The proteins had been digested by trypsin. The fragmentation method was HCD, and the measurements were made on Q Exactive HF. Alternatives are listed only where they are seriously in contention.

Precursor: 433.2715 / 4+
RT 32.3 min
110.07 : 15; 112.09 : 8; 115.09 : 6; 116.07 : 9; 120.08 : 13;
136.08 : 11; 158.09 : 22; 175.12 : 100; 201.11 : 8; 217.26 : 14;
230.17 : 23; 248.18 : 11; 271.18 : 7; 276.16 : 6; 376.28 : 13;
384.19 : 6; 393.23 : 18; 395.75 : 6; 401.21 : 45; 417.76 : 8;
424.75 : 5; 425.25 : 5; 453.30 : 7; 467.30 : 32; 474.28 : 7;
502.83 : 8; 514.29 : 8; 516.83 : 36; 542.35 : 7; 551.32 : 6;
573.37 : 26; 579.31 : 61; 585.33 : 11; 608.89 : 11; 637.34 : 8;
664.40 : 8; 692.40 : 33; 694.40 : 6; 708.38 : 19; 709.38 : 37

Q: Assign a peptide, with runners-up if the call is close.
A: {"(tmt)-RPLHTVVLALPER": "confident"}

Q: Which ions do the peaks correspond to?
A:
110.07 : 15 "imm(H)"; 112.09 : 8 "imm(R-NH3)"; 115.09 : 6 "unknown"; 116.07 : 9 "unknown"; 120.08 : 13 "unknown";
136.08 : 11 "unknown"; 158.09 : 22 "y1-NH3"; 175.12 : 100 "y1"; 201.11 : 8 "y3²⁺"; 217.26 : 14 "unknown";
230.17 : 23 "tag ion"; 248.18 : 11 "unknown"; 271.18 : 7 "unknown"; 276.16 : 6 "unknown"; 376.28 : 13 "unknown";
384.19 : 6 "y3-NH3"; 393.23 : 18 "unknown"; 395.75 : 6 "unknown"; 401.21 : 45 "y3"; 417.76 : 8 "b5²⁺";
424.75 : 5 "unknown"; 425.25 : 5 "unknown"; 453.30 : 7 "unknown"; 467.30 : 32 "b6²⁺"; 474.28 : 7 "unknown";
502.83 : 8 "unknown"; 514.29 : 8 "y4"; 516.83 : 36 "b7²⁺"; 542.35 : 7 "unknown"; 551.32 : 6 "unknown";
573.37 : 26 "b8²⁺"; 579.31 : 61 "unknown"; 585.33 : 11 "y5"; 608.89 : 11 "b9²⁺"; 637.34 : 8 "unknown";
664.40 : 8 "y12-NH3²⁺"; 692.40 : 33 "unknown"; 694.40 : 6 "unknown"; 708.38 : 19 "unknown"; 709.38 : 37 "unknown"